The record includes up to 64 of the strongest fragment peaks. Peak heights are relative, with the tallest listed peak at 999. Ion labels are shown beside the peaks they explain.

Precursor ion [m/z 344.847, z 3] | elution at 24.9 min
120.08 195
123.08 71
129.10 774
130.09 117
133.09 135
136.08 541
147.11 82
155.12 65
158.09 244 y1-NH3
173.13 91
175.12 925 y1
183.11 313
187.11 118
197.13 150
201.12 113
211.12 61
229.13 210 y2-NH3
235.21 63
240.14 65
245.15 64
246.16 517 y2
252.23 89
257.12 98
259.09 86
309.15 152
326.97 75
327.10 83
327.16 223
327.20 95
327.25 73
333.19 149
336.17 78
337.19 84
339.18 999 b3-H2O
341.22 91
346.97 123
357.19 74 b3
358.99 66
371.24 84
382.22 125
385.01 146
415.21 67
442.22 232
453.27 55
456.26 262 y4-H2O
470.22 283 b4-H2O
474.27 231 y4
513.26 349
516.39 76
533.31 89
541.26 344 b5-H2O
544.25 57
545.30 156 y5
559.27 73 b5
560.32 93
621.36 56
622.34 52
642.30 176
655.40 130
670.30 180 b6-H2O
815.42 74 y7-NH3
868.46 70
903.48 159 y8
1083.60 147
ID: EARMAEVAR
Certainty: near certain, 99%
PTMs: none
Formula: C41H73N15O14S
Share of listed intensity explained: 42%
Backbone bonds with an ion: 6 of 8
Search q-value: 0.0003
Protein match: EP300-interacting inhibitor of differentiation 2 (EID2, Q8N6I1)
Residues: 102-110
Taxon: Homo sapiens
Neutral mass: 1031.519 Da
Residues whose order the peaks leave open: A2-R3, E6-V7

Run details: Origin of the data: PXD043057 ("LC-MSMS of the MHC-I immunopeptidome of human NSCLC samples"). Sample from Homo sapiens. Conditions of this sample: material: lung tumor tissue; clinical group: non-small cell lung carcinoma; extract: MHC class I immunoprecipitation (W6/32), eluted peptides. No protease was added before measurement. Instrument = orbitrap.